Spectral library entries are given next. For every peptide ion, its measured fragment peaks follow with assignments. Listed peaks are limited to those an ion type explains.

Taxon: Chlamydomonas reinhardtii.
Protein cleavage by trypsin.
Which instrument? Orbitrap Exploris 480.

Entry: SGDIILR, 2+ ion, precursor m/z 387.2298
401.2878 | 100 y3+
514.3719 | 80 y4+
629.3989 | 73 y5+
175.1196 | 64 y1+
260.0882 | 57 b3+
145.0614 | 53 b2+
686.4206 | 48 y6+
288.2034 | 38 y2+
271.1768 | 23 y2-NH3+
345.1772 | 11 a4+
227.1763 | 9 int. II
158.0931 | 8 y1-NH3+
373.1734 | 6 b4+
199.1807 | 6 int. II-CO
Certainty: confident

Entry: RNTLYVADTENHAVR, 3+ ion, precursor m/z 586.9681
648.3469 | 100 b5+
485.2831 | 52 b4+
175.1195 | 38 y1+
1012.4834 | 37 y9+
941.4443 | 37 y8+
747.4168 | 36 b6+
596.3273 | 35 y5+
826.4177 | 29 y7+
345.2251 | 22 y3+
620.3536 | 21 a5+
719.4262 | 19 a6+
725.3691 | 19 y6+
482.2837 | 18 y4+
581.2980 | 17 p-NH3+++
372.2000 | 16 b3+
413.7123 | 11 y7++
274.1880 | 11 y2+
818.4609 | 10 b7+
241.6460 | 10 y4++
215.1396 | 9 int. TL
995.4593 | 8 y9-NH3+
Certainty: confident

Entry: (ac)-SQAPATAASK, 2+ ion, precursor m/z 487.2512
645.3574 | 100 y7+
240.0983 | 75 b2-H2O+
716.3947 | 25 y8+
258.1089 | 17 b2+
323.1835 | 17 y7++
477.2669 | 11 y5+
329.1458 | 9 b3+
413.7249 | 8 y9-H2O++
412.2198 | 8 int. PATAA
376.2190 | 7 y4+
548.3052 | 7 y6+
305.1823 | 7 y3+
270.1450 | 6 int. PAT
169.0978 | 6 int. AP
341.1823 | 6 int. APAT
627.3465 | 5 y7-H2O+
234.1452 | 5 y2+
499.2513 | 4 int. PATAAS
827.4243 | 4 y9-NH3+
172.1089 | 4 int. QA-CO
173.0924 | 3 int. AT
200.1033 | 3 int. QA
252.1348 | 3 int. PAT-H2O
155.0819 | 3 int. AT-H2O
Certainty: confident